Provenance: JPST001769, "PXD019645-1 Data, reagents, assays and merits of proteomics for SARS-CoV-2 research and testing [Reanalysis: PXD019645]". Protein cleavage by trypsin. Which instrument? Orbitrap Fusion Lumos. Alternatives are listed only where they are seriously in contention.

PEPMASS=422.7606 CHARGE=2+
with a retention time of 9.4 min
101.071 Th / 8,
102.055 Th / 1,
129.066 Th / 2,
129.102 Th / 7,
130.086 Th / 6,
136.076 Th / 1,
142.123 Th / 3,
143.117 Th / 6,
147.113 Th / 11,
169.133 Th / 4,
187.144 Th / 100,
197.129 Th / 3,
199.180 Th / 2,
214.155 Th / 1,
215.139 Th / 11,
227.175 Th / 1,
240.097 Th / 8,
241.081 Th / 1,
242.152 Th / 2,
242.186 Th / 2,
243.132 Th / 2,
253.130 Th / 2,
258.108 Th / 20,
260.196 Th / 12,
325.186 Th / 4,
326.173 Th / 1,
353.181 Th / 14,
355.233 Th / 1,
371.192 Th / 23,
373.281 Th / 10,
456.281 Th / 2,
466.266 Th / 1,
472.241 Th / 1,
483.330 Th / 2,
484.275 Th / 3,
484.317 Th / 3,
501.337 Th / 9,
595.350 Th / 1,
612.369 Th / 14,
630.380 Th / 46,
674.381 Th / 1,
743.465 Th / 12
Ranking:
- TLEQLLK [confident]
Theoretical neutral mass: 843.5066 Da; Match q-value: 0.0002; Residues the ladder does not order: none
Annotation:
147.113 y1
260.196 y2
373.281 y3
501.337 y4
630.380 y5
743.465 y6
215.139 b2
472.241 b4
129.102 y1-H2O
130.086 y1-NH3
242.186 y2-H2O
483.330 y4-H2O
484.317 y4-NH3
612.369 y5-H2O
197.129 b2-H2O
326.173 b3-H2O
187.144 a2
199.180 int LL-CO
214.155 int QL-CO
227.175 int LL
240.097 int EQ-H2O
242.152 int QL
243.132 int LE
258.108 int EQ
353.181 int LEQ-H2O
355.233 int QLL
371.192 int LEQ
484.275 int LEQL
101.071 imm(Q)
102.055 imm(E)